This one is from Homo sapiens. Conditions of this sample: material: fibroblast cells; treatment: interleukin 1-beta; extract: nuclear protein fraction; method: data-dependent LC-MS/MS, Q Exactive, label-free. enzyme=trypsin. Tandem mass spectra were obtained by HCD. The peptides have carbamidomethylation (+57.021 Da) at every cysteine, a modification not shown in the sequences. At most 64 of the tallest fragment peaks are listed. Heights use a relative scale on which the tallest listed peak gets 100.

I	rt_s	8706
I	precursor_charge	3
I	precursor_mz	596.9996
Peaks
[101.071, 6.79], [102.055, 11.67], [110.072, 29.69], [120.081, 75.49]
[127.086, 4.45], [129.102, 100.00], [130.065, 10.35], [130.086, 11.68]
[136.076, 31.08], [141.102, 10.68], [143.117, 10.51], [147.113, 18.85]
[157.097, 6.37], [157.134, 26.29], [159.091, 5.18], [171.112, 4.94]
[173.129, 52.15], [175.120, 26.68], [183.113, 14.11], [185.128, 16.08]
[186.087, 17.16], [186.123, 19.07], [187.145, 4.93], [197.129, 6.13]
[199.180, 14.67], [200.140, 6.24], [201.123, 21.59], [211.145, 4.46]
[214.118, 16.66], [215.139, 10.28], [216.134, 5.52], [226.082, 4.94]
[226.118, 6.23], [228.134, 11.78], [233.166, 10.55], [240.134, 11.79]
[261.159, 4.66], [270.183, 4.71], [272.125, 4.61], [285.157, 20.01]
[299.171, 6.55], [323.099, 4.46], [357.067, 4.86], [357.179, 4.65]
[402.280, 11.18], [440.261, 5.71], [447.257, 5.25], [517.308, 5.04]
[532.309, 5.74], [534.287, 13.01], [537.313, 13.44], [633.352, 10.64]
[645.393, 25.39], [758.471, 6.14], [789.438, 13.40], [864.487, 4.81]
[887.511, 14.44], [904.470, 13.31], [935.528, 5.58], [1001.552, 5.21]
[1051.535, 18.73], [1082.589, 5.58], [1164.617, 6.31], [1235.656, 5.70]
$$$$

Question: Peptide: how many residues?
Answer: The peptide has 18 residues.

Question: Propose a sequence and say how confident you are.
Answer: GVIANVALFDGVVSKGDK [confident, 99%]

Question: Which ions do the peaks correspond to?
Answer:
* 147.11 = y1
* 447.26 = y4
* 534.29 = y5
* 633.35 = y6
* 789.44 = y8
* 904.47 = y9
* 1051.54 = y10
* 1164.62 = y11
* 1235.66 = y12
* 157.10 = b2
* 270.18 = b3
* 130.09 = y1-NH3
* 537.31 = b6-NH3
* 129.10 = a2
* 272.13 = internal DGV
* 285.16 = internal ANV
* 299.17 = internal IAN
* 120.08 = imm(F)